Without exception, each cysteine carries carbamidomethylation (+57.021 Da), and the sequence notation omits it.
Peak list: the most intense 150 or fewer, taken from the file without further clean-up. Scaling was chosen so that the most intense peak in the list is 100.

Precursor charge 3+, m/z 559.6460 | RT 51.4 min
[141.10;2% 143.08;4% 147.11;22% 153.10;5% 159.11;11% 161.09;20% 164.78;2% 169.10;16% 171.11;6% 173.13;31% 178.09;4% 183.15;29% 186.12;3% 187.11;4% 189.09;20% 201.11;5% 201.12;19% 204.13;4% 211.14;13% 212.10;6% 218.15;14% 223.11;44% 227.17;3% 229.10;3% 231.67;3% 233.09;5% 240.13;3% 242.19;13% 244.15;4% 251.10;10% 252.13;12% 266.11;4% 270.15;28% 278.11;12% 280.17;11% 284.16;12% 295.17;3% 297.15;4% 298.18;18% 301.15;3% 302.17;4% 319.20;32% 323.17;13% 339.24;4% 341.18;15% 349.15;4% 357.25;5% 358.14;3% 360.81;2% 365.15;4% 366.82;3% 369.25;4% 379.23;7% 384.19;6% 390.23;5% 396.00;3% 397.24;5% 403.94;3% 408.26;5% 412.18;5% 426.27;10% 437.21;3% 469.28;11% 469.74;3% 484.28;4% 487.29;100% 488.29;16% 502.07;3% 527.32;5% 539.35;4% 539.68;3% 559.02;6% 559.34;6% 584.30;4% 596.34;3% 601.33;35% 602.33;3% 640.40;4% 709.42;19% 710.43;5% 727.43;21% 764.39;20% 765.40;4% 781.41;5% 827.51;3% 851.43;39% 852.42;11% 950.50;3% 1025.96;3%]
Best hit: TSLKPISVSYNPATAK
Posterior probability: 99%
Mods: none; Formula: C75H125N19O24; Calculated mass: 1675.9145 Da; Share of listed intensity explained: 78%; Bonds covered: 13 of 15; Protein's organism: Homo sapiens; Measured neutral mass: 1675.916 Da; Peptide ends: one end was not made by the enzyme; Order not fixed by the main ion series: T1-S2, K4-P5
Fragment ions:
y1 147.11
y2 218.15
y3 319.20
y4 390.23
y5 487.29
y5^2 244.15
y6 601.33
y7 764.39
y8 851.43
y9 950.50
b2 189.09
b3 302.17
b5 527.32
b6 640.40
b7 727.43
y2-NH3 201.12
y4-NH3^2 187.11
y5-H2O 469.28
y6-NH3 584.30
b3-H2O 284.16
b7-H2O 709.42
a2 161.09
internal PA-CO 141.10
internal PA 169.10
internal PI-CO 183.15
internal PI 211.14
internal NP 212.10
internal SY-CO 223.11
internal SY-H2O 233.09
internal LK 242.19
internal SY 251.10
internal PAT-H2O 252.13
internal PAT 270.15
internal YN 278.11
internal PIS-H2O 280.17
internal PIS 298.18
internal LKP 339.24
internal PATA 341.18
internal SYN 365.15
internal NPAT 384.19
internal PISV 397.24
internal SLKP 426.27
internal PISVS 484.28
y5 13C 488.29
y6 13C 602.33
y8 13C 852.42

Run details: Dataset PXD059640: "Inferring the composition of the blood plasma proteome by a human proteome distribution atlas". Sample organism: Homo sapiens. Peptides were produced with trypsin as the protease. The instrument in this experiment was Q Exactive; ions were fragmented by HCD.